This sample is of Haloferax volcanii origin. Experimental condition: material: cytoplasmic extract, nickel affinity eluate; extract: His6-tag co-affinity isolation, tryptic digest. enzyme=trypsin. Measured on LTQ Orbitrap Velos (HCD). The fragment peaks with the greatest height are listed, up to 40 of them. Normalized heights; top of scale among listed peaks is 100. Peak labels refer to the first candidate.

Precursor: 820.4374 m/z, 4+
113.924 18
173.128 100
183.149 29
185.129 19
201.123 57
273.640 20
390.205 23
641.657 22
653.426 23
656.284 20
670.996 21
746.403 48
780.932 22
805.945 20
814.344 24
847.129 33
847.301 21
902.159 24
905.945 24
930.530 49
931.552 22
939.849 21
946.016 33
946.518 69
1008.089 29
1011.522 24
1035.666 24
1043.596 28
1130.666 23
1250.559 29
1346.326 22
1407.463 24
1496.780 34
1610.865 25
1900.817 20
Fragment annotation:
390.205 y4+
746.403 y8+
930.530 y10+
1043.596 y11+
1130.666 y12+
1496.780 y16+
946.016 y20++
201.123 b2+
173.128 a2+
946.518 y20++ M+1
Peptide: SLADAVSTALAEGTTPLALGGDHSIAIGSLVGSAR
Probability correct: 0.60
Precursor neutral mass: 3277.720 Da